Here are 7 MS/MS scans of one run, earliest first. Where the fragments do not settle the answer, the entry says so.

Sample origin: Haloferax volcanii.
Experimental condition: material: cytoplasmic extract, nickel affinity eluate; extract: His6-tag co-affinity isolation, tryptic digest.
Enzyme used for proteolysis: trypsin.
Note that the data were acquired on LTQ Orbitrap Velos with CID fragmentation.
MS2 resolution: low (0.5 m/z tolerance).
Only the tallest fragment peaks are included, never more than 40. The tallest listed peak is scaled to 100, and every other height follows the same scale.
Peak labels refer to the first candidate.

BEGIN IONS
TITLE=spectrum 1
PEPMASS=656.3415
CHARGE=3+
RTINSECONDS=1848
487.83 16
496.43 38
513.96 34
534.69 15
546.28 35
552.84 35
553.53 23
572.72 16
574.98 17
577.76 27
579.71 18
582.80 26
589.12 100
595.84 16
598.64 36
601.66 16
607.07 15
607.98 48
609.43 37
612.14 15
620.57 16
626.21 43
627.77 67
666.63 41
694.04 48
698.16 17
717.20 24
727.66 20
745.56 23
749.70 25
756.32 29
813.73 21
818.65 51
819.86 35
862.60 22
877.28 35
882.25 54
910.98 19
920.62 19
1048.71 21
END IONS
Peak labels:
862.60 y8
513.96 y14³⁺
553.53 b10²⁺
756.32 b14²⁺
910.98 b17²⁺ +DHG
607.98 b17³⁺
589.12 y16³⁺ or b16³⁺
Assignment: SDKPHQN(deam)LAIIGHVDHGK
Est. probability: 0.40
Next best: SDKPHQ(deam)NLAIIGHVDHGK (0.35); SDKPHQNLAIIGHVDHGK as its M+1 isotope (0.10); something else (0.15)
Neutral mass: 1966.003 Da

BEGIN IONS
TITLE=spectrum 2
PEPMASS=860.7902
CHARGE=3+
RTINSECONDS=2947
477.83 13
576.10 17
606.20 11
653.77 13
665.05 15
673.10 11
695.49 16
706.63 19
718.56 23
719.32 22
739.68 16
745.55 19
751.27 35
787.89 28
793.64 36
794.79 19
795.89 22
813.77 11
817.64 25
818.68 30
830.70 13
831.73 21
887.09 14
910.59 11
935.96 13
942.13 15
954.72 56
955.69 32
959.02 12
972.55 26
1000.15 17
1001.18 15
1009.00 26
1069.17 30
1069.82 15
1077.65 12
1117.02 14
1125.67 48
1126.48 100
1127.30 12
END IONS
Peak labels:
817.64 y8
954.72 y9 +H
1069.82 y10 +D
653.77 y12²⁺ +HV
830.70 y16²⁺
887.09 y17²⁺ +L
1009.00 y19²⁺ +QN(deam)
793.64 y22³⁺ +KPH
1069.17 b20²⁺
673.10 y19³⁺ or y13-H2O²⁺
1125.67 b21²⁺ or y21²⁺
955.69 y9 13C
Assignment: SDKPHQN(deam)LAIIGHVDHGKSTLVGR
Est. probability: 0.60
Next best: SDKPHQ(deam)NLAIIGHVDHGKSTLVGR (0.35)
Neutral mass: 2579.349 Da

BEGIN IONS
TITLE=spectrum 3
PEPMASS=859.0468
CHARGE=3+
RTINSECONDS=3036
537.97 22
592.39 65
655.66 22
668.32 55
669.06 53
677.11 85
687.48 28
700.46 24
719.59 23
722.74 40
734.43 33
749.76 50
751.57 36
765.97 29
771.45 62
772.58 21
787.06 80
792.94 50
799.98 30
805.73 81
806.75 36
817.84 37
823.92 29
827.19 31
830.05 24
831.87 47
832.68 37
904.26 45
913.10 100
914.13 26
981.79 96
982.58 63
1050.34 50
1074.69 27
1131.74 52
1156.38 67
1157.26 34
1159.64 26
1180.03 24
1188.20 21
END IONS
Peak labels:
592.39 y5
805.73 y7 +NV
1074.69 y10 +PGD
537.97 y10²⁺
1131.74 y11 +G
734.43 y14²⁺ +D(na)QA
913.10 y17²⁺ +EEV
981.79 y18²⁺ +H
1050.34 y19²⁺ +H
700.46 y19³⁺
749.76 y20³⁺ +M(ox)
1188.20 y21²⁺ +E
687.48 b11²⁺
799.98 b14²⁺ +AGP
751.57 b6 or b13²⁺
806.75 y7 13C
Assignment: TVEM(ox)HHEEVDQAGPGDNVGFNVR with a sodium ion in place of a proton (+21.982 Da); the site is not settled
Est. probability: 0.85
Next best: something else (0.15)
Neutral mass: 2574.119 Da

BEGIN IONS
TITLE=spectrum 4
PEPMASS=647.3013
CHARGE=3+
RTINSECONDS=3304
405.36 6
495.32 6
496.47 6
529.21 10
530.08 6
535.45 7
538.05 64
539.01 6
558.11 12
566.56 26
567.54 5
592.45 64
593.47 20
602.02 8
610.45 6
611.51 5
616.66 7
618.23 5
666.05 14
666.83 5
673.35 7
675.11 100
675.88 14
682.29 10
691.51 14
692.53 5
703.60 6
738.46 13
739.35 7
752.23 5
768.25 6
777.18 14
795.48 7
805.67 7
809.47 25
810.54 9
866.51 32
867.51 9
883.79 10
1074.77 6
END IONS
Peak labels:
535.45 y4
592.45 y5 +G
691.51 y6 +V
805.67 y7 +N
1074.77 y10 +PGD
538.05 y10²⁺
566.56 y11²⁺ +G
602.02 y12²⁺ +A
495.32 b4
610.45 b5 +D
738.46 b6 +Q
809.47 b7 +A
405.36 b7²⁺
866.51 b8 +G
675.11 b13²⁺
703.60 b14²⁺ +G
777.18 b15²⁺ +F
883.79 b17²⁺ +NV
666.05 y13²⁺ or b13-H2O²⁺
593.47 y5 13C
692.53 y6 13C
739.35 b6 13C
810.54 b7 13C
867.51 b8 13C
Assignment: HEEVDQAGPGDNVGFNVR
Est. probability: 0.99
Calculated monoisotopic mass: 1938.8820 Da
Mass error: +0.0 ppm
Bond coverage: 11 of 17
Neutral mass: 1938.882 Da

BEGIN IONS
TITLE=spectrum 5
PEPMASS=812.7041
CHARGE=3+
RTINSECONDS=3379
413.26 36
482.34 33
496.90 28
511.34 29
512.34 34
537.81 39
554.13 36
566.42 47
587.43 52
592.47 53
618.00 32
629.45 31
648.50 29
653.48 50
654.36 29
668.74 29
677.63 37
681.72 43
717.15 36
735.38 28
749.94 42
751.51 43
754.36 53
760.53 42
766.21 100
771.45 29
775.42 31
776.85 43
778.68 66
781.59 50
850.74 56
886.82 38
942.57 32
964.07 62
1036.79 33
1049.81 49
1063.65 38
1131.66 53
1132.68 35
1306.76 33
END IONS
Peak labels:
592.47 y5
566.42 y11²⁺
618.00 b10²⁺
653.48 b11²⁺ +A
681.72 b12²⁺ +G
735.38 a6
1131.66 b21²⁺ or y11
Assignment: VEMHHEEVDQAGPGDNVGFNVR
Est. probability: 0.80
Next best: something else (0.20)
Neutral mass: 2435.090 Da

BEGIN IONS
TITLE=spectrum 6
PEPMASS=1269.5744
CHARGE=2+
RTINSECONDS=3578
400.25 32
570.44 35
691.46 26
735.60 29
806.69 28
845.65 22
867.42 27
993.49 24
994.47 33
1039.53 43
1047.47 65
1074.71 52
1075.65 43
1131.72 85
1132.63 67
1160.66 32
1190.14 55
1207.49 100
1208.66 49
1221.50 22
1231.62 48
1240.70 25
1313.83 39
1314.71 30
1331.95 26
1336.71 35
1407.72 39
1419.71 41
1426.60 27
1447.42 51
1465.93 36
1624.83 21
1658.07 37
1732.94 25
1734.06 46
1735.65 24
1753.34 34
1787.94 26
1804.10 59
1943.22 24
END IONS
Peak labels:
691.46 y6
1074.71 y10
1131.72 y11 +G
1331.95 y13 +Q(deam)A
1804.10 y17
1039.53 y19²⁺ +HH
735.60 b6
993.49 b8 +EE
1336.71 b11 +VDQ(deam)
1407.72 b12 +A
867.42 b16²⁺
570.44 a5
1075.65 y10 13C
1132.63 y11 13C
Assignment: TVEMHHEEVDQ(deam)AGPGDNVGFNVR
Est. probability: 0.55
Next best: TVEMHHEEVDQAGPGDN(deam)VGFNVR (0.35)
Neutral mass: 2537.134 Da

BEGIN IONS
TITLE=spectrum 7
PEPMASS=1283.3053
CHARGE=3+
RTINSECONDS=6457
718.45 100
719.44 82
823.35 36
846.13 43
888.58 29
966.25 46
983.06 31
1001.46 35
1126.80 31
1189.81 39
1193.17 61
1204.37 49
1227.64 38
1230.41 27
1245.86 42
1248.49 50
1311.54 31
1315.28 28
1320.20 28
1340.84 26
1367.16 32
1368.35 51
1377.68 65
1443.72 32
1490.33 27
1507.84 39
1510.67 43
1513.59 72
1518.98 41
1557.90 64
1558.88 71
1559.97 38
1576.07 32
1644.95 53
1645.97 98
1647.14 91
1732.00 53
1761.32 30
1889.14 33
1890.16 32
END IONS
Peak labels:
718.45 y6
888.58 y8 +AV
1557.90 y15
1644.95 y16 +S
1558.88 y15 13C
Assignment: GVDMGPSAIRYAGLAGELESAGVSPTDAGDLAVPHHATR as its M+2 isotope
Est. probability: 0.60
Next best: something else (0.40)
Neutral mass: 3846.894 Da (M+2 peak)